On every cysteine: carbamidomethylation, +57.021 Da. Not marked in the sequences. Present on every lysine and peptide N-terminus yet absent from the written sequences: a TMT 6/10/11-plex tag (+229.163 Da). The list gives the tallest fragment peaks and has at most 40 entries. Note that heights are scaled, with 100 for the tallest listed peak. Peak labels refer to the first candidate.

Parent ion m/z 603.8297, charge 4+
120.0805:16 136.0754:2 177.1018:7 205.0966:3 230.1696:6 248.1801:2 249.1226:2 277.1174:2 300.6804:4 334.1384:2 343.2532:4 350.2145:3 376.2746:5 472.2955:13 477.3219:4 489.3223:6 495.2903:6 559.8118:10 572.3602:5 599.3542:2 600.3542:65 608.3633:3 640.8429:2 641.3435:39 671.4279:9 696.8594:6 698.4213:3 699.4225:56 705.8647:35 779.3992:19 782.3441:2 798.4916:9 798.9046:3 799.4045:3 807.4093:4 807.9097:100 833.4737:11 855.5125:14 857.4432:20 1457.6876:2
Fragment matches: 807.91 (y11 2+); 600.35 (b3); 699.42 (b4); 641.34 (y8 2+); 705.86 (y9 2+); 857.44 (y12 2+); 779.40 (y10 2+); 120.08 (Imm-F); 855.51 (b6); 472.30 (b2); 833.47 (y5); 559.81 (y7 2+); 798.49 (b5); 671.43 (a4); 177.10 (GF-CO internal); 696.86 (y9-H2O 2+); 495.29 (y6 2+); 230.17 (cleaved tag); 376.27 (y1); 572.36 (a3); 477.32 (y2); 343.25 (b1); 205.10 (GF internal); 799.40 (y11-H2O 2+ iso1); 798.90 (y11-H2O 2+); 608.36 (y3); 249.12 (FE-CO internal); 136.08 (Imm-Y); 277.12 (FE internal); 334.14 (GFE internal)
Call: LEQVVGFEYERPQMTK
ID confidence: 99%
PTMs: only the fixed ones | Theoretical neutral mass: 2411.2925 Da | Error: -1.1 ppm | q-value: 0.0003 | Protein: NAD-dependent epimerase/dehydratase domain-containing protein (CTHT_0053440, G0SDY4) | Position in protein: 344-359 | Neutral mass: 2411.290 Da

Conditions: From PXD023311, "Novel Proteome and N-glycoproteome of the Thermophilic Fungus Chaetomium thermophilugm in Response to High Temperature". Biological source: Thermochaetoides thermophila. Protease: trypsin. The measurements used Q Exactive Plus as the mass spectrometer and HCD for fragmentation.